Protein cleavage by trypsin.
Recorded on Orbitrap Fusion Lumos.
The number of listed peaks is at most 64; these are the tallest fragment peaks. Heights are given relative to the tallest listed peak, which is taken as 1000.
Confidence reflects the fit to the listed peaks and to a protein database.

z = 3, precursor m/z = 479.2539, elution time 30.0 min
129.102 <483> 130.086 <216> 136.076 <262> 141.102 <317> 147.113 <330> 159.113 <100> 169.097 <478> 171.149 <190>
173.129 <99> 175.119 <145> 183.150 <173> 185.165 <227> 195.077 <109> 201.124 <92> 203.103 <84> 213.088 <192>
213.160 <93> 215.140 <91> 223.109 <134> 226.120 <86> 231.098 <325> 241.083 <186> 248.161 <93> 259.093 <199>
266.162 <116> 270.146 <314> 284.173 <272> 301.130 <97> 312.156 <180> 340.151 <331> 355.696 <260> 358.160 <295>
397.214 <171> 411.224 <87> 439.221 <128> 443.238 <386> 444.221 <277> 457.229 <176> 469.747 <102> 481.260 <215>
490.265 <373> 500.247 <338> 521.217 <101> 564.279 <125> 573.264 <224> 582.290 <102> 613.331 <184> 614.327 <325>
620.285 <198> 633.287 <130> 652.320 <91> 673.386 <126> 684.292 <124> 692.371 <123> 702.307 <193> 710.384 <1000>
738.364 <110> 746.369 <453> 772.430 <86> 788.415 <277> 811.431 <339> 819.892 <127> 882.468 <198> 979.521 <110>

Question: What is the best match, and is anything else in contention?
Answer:
* EEVVPATPISEHK - near certain, 99%

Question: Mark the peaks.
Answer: 129.102: y1-H2O, 130.086: y1-NH3, 141.102: int. PA-CO, 147.113: y1, 169.097: int. PA, 173.129: int. IS-CO, 201.124: int. IS, 231.098: a2, 241.083: b2-H2O, 259.093: b2, 266.162: y2-H2O, 270.146: int. PAT, 284.173: y2, 340.151: b3-H2O, 355.696: y6^2, 358.160: b3, 397.214: y7-H2O^2, 439.221: b4-H2O, 457.229: b4, 481.260: y9-H2O^2, 490.265: y9^2, 500.247: y4, 564.279: int. PISEH, 613.331: y5, 692.371: y6-H2O, 710.384: y6, 811.431: y7, 882.468: y8, 979.521: y9

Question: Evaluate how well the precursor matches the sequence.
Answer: The error is +3.1 ppm, given a calculated m/z of 479.2524.